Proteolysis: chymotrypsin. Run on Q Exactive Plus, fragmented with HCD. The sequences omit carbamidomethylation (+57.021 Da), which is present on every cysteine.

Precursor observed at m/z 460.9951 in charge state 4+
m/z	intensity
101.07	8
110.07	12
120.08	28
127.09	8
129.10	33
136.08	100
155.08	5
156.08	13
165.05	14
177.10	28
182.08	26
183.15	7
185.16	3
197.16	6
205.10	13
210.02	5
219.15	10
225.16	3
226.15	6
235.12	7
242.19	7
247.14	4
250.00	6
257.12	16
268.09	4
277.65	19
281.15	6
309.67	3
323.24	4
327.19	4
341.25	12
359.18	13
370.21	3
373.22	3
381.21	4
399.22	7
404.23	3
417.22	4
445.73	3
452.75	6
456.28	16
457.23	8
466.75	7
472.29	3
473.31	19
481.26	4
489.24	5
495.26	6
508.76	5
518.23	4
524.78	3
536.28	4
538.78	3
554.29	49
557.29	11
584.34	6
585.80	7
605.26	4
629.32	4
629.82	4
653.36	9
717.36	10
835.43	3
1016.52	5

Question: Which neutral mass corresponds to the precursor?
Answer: 1839.951 Da, from (m/z − 1.00728) × 4.

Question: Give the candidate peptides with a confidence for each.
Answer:
1) KLVDQSGPPHEPKFVY	99%

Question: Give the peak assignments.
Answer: 101.07 = imm(Q), 110.07 = imm(H), 120.08 = imm(F), 127.09 = int(GP-28), 136.08 = imm(Y), 155.08 = int(GP), 182.08 = y1, 219.15 = int(FV-28), 225.16 = b2-17, 226.15 = int(PK), 235.12 = int(PH), 242.19 = b2, 247.14 = int(FV), 281.15 = y2, 323.24 = b3-18, 327.19 = y5(2+), 341.25 = b3, 373.22 = int(PKF), 456.28 = b4, 472.29 = int(PKFV), 508.76 = y8(2+), 557.29 = y9(2+), 584.34 = b5, 585.80 = y10(2+), 629.32 = y11(2+), 629.82 = y11(2+) isotope, 653.36 = y5, 1016.52 = y8